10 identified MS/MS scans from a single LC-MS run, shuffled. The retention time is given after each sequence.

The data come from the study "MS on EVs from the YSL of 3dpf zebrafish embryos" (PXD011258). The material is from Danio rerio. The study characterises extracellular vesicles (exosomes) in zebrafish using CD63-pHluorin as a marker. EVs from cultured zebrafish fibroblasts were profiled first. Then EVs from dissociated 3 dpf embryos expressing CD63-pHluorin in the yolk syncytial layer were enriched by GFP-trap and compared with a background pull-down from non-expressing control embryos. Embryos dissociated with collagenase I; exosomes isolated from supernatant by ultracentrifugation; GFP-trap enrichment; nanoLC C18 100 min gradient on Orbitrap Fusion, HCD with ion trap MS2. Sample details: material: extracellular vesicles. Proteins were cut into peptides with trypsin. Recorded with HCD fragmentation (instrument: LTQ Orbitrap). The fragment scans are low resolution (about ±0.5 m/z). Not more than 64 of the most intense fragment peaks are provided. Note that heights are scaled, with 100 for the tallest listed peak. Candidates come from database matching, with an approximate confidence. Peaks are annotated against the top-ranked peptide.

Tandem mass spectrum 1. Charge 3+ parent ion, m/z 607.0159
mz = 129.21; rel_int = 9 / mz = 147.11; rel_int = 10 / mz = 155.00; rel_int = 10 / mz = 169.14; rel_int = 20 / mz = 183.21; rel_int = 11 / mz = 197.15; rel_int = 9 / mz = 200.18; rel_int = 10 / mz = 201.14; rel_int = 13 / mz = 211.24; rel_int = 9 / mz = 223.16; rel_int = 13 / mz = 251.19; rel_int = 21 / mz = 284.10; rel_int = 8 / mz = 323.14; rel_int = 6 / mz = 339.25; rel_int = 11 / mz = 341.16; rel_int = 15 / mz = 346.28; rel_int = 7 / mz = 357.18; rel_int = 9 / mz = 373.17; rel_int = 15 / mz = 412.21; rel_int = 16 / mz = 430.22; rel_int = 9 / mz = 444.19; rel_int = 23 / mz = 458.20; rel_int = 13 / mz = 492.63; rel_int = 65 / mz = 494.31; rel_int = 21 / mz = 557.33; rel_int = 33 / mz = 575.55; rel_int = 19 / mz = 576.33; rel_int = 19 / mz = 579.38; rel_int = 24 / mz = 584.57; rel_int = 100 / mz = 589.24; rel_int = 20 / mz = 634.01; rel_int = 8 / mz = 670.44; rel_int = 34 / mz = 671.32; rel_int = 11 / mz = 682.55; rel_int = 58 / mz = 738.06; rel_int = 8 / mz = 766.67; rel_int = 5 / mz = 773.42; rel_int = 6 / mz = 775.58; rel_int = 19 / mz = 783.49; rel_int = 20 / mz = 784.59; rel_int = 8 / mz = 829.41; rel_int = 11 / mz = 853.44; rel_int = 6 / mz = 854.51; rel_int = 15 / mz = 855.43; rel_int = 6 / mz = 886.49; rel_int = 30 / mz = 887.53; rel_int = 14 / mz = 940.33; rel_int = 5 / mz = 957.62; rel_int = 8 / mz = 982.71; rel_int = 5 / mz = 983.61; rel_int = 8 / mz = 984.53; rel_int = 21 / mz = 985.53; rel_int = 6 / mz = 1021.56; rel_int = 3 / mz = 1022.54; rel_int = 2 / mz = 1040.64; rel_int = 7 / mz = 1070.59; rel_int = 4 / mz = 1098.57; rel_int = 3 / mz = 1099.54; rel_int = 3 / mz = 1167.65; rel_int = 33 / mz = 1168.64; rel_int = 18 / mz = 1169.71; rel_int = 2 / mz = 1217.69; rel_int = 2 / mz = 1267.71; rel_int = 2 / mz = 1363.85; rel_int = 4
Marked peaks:
584.57 → y_11²⁺
492.63 → y_14-H2O³⁺ or y_14-NH3³⁺
682.55 → y_13²⁺
1167.65 → y_11
775.58 → y_15²⁺
575.55 → y_11-H2O²⁺
1168.64 → y_11 isotope
458.20 → y_4
829.41 → y_8
147.11 → y_1
129.21 → y_1-H2O
738.06 → y_14-H2O²⁺
957.62 → y_9
634.01 → y_12²⁺
853.44 → y_17²⁺
766.67 → y_15-H2O²⁺
1070.59 → y_10
1363.85 → y_13
Top candidate: LGVGEPVPIQGSVKPVDK
Match confidence: very high
RT (min): 65.1

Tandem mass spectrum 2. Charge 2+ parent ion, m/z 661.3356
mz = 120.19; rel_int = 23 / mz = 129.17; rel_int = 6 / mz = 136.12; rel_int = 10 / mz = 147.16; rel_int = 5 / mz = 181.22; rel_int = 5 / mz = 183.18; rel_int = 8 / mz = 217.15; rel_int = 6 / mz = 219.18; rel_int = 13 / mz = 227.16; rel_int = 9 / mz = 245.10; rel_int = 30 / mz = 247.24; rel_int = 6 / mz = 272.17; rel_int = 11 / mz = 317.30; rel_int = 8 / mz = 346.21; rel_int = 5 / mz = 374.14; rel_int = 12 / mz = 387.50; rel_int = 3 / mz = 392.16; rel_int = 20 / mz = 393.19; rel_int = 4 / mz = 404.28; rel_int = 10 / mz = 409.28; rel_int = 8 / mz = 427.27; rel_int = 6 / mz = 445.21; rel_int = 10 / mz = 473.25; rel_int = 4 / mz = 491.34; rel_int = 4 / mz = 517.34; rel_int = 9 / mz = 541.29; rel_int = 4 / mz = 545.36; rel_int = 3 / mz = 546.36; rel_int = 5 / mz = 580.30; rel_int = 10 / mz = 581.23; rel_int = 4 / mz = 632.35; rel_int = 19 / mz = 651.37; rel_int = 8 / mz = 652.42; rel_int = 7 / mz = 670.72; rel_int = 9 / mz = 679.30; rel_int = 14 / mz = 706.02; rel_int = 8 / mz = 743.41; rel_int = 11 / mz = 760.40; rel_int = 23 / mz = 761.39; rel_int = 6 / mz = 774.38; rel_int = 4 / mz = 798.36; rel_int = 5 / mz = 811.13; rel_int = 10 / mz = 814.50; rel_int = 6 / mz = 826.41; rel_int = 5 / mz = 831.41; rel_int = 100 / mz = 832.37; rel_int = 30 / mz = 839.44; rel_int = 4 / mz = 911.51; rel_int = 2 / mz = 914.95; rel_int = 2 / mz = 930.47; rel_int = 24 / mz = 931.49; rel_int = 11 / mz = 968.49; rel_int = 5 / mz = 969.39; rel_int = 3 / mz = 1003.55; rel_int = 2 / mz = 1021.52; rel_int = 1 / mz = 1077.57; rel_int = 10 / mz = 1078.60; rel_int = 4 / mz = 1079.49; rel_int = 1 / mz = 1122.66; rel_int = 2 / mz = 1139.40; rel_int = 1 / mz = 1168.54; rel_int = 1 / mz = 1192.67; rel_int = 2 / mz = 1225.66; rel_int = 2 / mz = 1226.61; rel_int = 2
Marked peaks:
831.41 → y_8
832.37 → y_8 isotope
245.10 → b_2
930.47 → y_9
120.19 → imm(F)
760.40 → y_7
392.16 → b_3
632.35 → y_6
374.14 → b_3-H2O
743.41 → y_7-NH3
931.49 → y_9 isotope
1077.57 → y_10
404.28 → y_4
227.16 → b_2-H2O
517.34 → y_5
317.30 → y_3
761.39 → y_7 isotope
217.15 → a_2
129.17 → y_1-H2O
814.50 → y_8-NH3
147.16 → y_1
473.25 → b_4-H2O
1078.60 → y_10 isotope
491.34 → b_4
393.19 → b_3 isotope
1192.67 → y_11
Top candidate: EDFVAQDLSGLK
Match confidence: very high
RT (min): 79.7

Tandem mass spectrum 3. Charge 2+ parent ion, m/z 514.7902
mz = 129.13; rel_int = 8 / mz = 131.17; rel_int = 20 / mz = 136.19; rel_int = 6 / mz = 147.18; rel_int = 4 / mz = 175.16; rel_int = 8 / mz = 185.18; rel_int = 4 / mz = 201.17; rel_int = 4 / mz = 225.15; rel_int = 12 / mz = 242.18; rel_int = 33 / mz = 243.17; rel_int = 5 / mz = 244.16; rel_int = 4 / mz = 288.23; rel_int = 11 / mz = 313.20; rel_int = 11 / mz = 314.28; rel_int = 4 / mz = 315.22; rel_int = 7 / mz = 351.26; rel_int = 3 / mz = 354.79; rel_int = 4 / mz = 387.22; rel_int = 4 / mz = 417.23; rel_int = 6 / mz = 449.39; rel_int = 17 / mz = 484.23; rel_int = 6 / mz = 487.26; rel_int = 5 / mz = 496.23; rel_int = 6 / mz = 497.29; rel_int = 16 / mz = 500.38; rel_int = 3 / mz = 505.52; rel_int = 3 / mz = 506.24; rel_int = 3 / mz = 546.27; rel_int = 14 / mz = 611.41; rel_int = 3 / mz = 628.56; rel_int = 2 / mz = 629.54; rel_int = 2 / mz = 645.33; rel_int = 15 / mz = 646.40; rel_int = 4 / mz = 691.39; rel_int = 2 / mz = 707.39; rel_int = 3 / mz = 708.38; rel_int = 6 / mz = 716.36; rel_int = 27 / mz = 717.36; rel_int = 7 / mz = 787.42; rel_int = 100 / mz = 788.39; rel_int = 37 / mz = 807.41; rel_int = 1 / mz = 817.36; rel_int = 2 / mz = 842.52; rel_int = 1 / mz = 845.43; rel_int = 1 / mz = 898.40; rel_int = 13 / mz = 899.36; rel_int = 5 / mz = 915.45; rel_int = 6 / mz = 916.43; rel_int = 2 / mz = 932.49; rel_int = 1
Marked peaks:
787.42 → y_7
788.39 → y_7 isotope
242.18 → b_2
716.36 → y_6
449.39 → y_8-H2O²⁺
645.33 → y_5
546.27 → y_4
898.40 → y_8-NH3
225.15 → b_2-NH3
288.23 → y_2
313.20 → b_3
175.16 → y_1
717.36 → y_6 isotope
417.23 → y_3
915.45 → y_8
899.36 → y_8-NH3 isotope
646.40 → y_5 isotope
916.43 → y_8 isotope
Top candidate: LQAAVEEIR
Match confidence: very high
RT (min): 44.6

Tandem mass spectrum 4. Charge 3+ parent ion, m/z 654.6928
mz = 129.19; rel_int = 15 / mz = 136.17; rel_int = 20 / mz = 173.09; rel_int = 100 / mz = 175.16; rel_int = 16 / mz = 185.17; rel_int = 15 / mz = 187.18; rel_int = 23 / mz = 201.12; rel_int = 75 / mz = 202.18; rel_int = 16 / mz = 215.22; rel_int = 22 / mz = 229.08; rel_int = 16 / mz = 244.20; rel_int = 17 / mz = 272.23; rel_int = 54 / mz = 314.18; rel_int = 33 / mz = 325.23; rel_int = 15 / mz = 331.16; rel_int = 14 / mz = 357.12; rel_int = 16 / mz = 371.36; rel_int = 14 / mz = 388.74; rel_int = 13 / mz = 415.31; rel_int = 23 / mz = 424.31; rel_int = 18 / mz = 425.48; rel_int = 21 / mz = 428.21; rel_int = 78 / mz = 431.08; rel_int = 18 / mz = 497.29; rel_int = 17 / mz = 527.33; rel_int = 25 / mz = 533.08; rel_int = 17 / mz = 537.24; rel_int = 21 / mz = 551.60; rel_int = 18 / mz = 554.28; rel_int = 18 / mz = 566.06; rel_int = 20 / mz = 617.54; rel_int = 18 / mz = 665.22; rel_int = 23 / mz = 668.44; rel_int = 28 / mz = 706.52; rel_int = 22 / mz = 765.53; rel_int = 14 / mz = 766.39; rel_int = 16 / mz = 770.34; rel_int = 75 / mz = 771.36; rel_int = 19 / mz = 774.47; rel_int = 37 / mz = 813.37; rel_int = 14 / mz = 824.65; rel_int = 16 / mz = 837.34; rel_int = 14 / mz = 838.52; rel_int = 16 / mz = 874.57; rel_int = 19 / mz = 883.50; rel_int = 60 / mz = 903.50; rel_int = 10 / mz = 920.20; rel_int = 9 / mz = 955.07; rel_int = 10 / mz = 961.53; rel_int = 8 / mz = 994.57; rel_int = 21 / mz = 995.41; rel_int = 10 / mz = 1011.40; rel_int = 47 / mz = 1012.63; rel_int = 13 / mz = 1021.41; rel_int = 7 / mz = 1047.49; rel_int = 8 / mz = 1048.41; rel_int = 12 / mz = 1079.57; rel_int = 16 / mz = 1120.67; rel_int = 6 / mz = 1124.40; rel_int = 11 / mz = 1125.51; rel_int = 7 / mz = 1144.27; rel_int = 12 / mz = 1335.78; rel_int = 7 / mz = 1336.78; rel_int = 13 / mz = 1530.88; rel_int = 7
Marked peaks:
173.09 → a_2
428.21 → y_4
770.34 → y_7
201.12 → b_2
883.50 → y_8
272.23 → y_2
1011.40 → y_9
774.47 → y_14²⁺
314.18 → b_3
668.44 → y_12²⁺
527.33 → y_5
415.31 → b_4
994.57 → y_9-NH3
771.36 → y_7 isotope
497.29 → y_9-H2O²⁺
838.52 → b_8
1079.57 → b_10
175.16 → y_1
765.53 → y_14-H2O²⁺
371.36 → y_3
995.41 → y_9-NH3 isotope
1335.78 → y_12
1530.88 → y_14-NH3
Top candidate: TVITPDPNLQIDQVGVPR
Match confidence: very high
RT (min): 91.8

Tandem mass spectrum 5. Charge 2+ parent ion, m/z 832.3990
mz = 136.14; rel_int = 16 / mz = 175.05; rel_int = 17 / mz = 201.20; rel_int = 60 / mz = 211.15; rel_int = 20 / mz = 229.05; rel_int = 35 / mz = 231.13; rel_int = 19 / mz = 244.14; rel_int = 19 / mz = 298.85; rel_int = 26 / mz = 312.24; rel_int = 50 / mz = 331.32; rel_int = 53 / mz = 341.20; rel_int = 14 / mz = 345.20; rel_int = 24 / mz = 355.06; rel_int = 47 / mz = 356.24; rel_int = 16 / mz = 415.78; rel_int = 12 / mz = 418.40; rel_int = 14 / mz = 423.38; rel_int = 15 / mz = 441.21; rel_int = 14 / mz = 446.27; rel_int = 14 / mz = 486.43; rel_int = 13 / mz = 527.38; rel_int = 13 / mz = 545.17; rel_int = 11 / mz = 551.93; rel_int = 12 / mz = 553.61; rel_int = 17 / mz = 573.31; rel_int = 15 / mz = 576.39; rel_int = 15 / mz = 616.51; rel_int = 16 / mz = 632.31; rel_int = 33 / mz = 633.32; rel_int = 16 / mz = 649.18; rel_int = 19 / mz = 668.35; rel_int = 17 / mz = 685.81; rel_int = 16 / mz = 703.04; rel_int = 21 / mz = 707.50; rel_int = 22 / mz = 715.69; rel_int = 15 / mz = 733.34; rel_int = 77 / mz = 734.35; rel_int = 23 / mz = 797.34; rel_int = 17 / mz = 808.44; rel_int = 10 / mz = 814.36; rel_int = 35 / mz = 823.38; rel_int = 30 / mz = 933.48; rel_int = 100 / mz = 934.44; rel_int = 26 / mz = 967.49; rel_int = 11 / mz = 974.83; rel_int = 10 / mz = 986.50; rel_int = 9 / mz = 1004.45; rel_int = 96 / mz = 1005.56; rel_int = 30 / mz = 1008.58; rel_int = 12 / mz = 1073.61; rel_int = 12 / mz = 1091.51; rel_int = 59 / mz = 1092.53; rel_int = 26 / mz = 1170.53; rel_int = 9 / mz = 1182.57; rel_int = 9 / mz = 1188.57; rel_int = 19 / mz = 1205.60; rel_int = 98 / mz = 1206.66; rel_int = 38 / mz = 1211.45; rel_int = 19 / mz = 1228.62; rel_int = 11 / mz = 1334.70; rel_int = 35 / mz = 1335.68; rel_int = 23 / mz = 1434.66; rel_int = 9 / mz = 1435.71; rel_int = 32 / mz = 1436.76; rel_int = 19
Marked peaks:
933.48 → y_8
1205.60 → y_11
1004.45 → y_9
733.34 → y_6
201.20 → a_2
1091.51 → y_10
331.32 → y_3
312.24 → b_3-H2O
1206.66 → y_11 isotope
1334.70 → y_12
814.36 → b_8-H2O
229.05 → b_2
632.31 → y_5
1435.71 → y_13
823.38 → prec-H2O²⁺
1005.56 → y_9 isotope
1092.53 → y_10 isotope
934.44 → y_8 isotope
1335.68 → y_12 isotope
734.35 → y_6 isotope
211.15 → b_2-H2O
1188.57 → y_11-NH3
1436.76 → y_13 isotope
175.05 → y_1
633.32 → y_5 isotope
573.31 → b_5
441.21 → b_4-H2O
446.27 → y_4
545.17 → a_5
986.50 → y_9-H2O
Top candidate: EVTENSATVTWDGVR
Match confidence: very high
RT (min): 62.0

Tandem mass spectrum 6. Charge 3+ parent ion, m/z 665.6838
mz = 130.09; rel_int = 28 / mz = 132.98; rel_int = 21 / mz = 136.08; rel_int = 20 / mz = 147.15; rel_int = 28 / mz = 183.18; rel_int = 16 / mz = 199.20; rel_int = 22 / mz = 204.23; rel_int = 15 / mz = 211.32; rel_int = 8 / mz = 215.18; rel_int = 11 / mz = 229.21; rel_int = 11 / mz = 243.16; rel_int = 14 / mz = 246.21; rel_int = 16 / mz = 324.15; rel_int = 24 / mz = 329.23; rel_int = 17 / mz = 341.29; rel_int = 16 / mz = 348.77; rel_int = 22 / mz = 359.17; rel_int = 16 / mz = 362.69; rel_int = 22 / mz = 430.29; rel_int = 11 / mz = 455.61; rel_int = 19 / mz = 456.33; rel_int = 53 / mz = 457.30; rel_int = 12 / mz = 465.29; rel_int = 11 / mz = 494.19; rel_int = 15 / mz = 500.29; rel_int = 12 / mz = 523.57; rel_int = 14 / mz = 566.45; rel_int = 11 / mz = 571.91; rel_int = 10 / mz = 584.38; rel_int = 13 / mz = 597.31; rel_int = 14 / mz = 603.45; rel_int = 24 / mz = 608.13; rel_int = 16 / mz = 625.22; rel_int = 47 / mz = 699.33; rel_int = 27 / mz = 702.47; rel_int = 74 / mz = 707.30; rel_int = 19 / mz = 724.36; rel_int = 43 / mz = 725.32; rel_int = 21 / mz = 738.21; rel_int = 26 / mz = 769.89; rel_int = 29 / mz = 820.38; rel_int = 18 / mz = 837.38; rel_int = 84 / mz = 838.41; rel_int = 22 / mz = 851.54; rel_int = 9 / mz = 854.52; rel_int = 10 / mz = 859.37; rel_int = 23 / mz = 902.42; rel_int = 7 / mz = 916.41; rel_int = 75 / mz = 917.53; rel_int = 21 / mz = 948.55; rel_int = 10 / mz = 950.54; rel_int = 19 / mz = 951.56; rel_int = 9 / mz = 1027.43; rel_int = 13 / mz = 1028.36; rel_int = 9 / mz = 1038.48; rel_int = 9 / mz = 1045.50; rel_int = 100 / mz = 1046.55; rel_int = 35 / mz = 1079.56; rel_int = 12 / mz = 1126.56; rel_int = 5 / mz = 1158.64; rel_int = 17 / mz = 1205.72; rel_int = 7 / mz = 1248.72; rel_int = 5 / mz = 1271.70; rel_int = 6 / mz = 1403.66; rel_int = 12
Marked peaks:
1045.50 → y_9
837.38 → b_8
916.41 → y_8
456.33 → y_4
625.22 → b_6
724.36 → b_7
1046.55 → y_9 isotope
147.15 → y_1
130.09 → y_1-NH3
699.33 → y_6
859.37 → y_7
838.41 → b_8 isotope
725.32 → b_7 isotope
917.53 → y_8 isotope
707.30 → b_7-NH3
950.54 → b_9
820.38 → b_8-NH3
1158.64 → y_10
359.17 → y_3
341.29 → y_3-H2O or y_6-H2O²⁺
246.21 → y_2
597.31 → a_6
523.57 → y_9²⁺
584.38 → y_5
1027.43 → y_9-H2O
1079.56 → b_10
457.30 → y_4 isotope
430.29 → y_7²⁺
948.55 → y_17²⁺
1028.36 → y_9-H2O isotope
951.56 → b_9 isotope
1271.70 → y_11
Top candidate: VPAGNWVLIEGC(cam)DQPIVK
Match confidence: very high
RT (min): 98.8

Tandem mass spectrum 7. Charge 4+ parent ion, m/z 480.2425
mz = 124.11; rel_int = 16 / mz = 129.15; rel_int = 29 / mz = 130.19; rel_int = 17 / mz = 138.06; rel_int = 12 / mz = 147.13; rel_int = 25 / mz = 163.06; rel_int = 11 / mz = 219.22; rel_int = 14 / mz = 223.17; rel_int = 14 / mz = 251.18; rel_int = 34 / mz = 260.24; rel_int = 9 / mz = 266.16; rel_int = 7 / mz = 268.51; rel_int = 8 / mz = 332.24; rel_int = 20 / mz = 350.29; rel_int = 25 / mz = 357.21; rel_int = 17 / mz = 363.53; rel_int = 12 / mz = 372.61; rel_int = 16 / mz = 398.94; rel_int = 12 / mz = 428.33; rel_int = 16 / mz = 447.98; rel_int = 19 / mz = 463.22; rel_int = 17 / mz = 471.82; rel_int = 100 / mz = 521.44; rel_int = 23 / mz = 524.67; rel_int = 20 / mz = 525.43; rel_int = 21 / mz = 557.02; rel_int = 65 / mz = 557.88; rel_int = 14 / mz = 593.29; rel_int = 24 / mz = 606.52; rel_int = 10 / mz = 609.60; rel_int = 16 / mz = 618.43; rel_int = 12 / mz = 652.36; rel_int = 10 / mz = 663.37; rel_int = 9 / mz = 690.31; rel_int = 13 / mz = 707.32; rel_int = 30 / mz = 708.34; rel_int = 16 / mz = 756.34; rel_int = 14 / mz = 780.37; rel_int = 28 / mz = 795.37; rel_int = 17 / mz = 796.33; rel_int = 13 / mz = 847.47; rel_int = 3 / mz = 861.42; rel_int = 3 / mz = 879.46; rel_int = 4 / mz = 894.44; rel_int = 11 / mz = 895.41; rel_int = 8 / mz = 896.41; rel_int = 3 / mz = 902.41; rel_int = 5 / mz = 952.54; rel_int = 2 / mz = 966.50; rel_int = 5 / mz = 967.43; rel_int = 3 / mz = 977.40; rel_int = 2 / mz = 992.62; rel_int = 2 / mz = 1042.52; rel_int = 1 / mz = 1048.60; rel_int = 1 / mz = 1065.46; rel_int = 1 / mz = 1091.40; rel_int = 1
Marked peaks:
557.02 → y_10²⁺
251.18 → b_2
707.32 → b_6
129.15 → y_1-H2O
147.13 → y_1
350.29 → b_3
593.29 → b_5
521.44 → y_9²⁺
332.24 → b_3-H2O
447.98 → y_8²⁺
795.37 → y_7
357.21 → y_3
708.34 → b_6 isotope
428.33 → y_4
223.17 → a_2
690.31 → b_6-NH3
894.44 → y_8
606.52 → y_11²⁺
663.37 → y_12²⁺
260.24 → y_2
895.41 → y_8 isotope
Top candidate: HLVENNVAM(ox)VHDDAPLK
Match confidence: very high
RT (min): 46.9

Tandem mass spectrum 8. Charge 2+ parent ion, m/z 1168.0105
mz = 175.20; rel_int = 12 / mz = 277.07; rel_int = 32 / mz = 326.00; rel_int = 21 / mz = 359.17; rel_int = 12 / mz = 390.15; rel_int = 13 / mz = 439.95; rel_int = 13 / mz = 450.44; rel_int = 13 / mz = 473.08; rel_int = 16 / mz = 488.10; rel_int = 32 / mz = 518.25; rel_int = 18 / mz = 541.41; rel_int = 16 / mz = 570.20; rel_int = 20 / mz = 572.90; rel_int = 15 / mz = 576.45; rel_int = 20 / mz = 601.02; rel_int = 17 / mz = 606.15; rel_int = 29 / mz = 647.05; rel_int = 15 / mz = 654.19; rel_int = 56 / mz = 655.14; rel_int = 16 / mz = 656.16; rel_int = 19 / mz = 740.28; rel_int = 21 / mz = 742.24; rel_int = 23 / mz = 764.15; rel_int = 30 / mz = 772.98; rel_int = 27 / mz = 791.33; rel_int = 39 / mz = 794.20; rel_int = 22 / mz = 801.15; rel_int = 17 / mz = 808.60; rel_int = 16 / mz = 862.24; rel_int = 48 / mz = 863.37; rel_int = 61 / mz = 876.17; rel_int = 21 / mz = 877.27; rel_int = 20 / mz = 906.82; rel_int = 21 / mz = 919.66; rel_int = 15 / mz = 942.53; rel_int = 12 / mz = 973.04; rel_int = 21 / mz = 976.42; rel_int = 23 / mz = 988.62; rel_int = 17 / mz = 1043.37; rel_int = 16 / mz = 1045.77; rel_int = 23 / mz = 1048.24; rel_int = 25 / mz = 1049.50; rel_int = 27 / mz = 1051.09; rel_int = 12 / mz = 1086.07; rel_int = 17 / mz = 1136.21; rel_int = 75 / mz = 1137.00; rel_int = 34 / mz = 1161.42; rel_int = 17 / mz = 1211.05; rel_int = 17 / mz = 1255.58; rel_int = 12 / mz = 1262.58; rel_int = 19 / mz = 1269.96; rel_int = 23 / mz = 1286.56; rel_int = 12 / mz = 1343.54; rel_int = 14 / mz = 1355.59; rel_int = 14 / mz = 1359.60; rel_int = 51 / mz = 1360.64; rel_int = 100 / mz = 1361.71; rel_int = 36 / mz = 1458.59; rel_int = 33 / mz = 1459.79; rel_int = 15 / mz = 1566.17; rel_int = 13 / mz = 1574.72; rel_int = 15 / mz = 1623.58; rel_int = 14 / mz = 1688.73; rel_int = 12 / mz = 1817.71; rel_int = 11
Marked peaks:
654.19 → y_5
1359.60 → y_11
862.24 → y_7
791.33 → y_6
1458.59 → y_12
277.07 → b_2
1048.24 → y_8
976.42 → b_8
1262.58 → y_10
518.25 → b_4
1161.42 → y_9
655.14 → y_5 isotope
647.05 → b_5
390.15 → b_3
175.20 → y_1
1688.73 → y_14
1817.71 → y_15
Top candidate: M(ox)EIQEDDVPTLWAHGFC(cam)DR
Match confidence: very high
RT (min): 90.2

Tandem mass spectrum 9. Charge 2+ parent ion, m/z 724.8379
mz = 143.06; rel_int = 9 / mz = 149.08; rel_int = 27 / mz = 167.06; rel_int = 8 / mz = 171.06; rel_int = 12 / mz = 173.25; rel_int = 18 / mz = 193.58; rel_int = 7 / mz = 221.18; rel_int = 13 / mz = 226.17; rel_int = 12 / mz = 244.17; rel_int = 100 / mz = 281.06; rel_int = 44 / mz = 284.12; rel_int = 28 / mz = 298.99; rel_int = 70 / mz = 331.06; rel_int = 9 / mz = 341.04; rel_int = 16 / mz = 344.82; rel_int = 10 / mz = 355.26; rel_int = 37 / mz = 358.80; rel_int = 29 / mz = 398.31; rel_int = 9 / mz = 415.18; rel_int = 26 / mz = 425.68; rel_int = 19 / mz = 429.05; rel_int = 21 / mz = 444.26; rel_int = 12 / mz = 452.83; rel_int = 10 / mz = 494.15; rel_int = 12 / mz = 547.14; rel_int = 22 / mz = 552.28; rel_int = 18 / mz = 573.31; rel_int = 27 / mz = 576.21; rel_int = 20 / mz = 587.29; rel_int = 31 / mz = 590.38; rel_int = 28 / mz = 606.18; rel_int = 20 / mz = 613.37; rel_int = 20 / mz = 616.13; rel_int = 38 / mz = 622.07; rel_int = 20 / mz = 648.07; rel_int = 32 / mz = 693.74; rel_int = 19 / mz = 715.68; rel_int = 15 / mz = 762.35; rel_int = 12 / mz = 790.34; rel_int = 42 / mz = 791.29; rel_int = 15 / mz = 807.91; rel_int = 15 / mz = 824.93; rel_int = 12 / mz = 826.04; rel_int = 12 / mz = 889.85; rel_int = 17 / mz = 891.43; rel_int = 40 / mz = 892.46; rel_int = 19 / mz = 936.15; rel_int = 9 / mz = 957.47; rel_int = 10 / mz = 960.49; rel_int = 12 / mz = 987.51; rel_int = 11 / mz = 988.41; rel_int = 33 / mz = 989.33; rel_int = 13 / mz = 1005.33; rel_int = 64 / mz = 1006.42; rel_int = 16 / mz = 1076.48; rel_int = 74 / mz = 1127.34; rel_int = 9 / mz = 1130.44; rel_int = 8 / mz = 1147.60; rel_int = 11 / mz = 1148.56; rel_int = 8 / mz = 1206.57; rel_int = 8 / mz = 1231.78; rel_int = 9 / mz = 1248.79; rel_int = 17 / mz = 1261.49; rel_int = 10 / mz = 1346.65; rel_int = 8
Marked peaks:
244.17 → y_2
1076.48 → y_10
1005.33 → y_9
790.34 → y_7
891.43 → y_8
355.26 → b_4-H2O
988.41 → y_9-NH3
587.29 → y_5-H2O
284.12 → b_3-H2O
892.46 → y_8 isotope
173.25 → a_2
1006.42 → y_9 isotope
791.29 → y_7 isotope
989.33 → y_9-NH3 isotope
226.17 → y_2-H2O
444.26 → b_5
1147.60 → y_11
957.47 → b_10-H2O
1130.44 → y_11-NH3
1148.56 → y_11 isotope
Top candidate: LSTAANTGQMDDPK
Match confidence: very high
RT (min): 27.6

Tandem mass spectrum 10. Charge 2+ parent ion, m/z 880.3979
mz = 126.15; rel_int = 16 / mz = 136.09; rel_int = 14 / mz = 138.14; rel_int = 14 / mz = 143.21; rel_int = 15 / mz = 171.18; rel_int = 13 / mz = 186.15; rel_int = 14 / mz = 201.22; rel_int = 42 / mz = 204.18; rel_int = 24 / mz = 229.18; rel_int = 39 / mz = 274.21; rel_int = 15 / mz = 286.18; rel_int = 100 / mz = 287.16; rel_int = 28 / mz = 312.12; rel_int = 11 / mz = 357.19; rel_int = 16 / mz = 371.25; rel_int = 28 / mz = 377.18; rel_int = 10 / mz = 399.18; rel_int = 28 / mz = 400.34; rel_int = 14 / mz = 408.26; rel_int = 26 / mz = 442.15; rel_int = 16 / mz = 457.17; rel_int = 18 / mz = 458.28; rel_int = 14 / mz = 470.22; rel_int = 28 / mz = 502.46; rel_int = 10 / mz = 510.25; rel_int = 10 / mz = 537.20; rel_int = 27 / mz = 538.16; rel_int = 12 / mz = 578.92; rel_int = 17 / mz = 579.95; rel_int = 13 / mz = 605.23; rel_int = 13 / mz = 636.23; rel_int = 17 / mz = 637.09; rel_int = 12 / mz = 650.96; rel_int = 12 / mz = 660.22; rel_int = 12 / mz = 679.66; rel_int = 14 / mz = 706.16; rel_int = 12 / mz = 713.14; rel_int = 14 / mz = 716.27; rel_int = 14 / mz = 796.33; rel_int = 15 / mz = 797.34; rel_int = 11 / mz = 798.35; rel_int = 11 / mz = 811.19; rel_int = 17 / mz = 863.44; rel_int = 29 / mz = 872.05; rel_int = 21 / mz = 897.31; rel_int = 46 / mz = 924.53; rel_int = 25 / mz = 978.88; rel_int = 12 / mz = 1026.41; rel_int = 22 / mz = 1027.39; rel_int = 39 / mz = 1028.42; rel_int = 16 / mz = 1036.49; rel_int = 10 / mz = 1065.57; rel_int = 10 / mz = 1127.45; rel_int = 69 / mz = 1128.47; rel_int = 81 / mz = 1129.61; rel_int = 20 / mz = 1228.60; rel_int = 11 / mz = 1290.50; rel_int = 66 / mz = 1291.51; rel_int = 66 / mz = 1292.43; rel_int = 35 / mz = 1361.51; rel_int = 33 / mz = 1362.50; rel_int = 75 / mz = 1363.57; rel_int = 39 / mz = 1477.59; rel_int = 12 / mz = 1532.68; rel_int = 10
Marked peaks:
286.18 → b_3
1127.45 → y_9
1290.50 → y_10
1291.51 → y_10 isotope
897.31 → y_7
201.22 → a_2
229.18 → b_2
1361.51 → y_11
863.44 → b_8
470.22 → b_5
371.25 → a_4
399.18 → b_4
537.20 → y_4
408.26 → y_3
1026.41 → y_8
636.23 → y_5
442.15 → a_5
796.33 → y_6
136.09 → imm(Y)
716.27 → b_7-H2O
605.23 → a_6
538.16 → y_4 isotope
Top candidate: DIGLAYTETC(cam)VEC(cam)TK
Match confidence: very high
RT (min): 72.9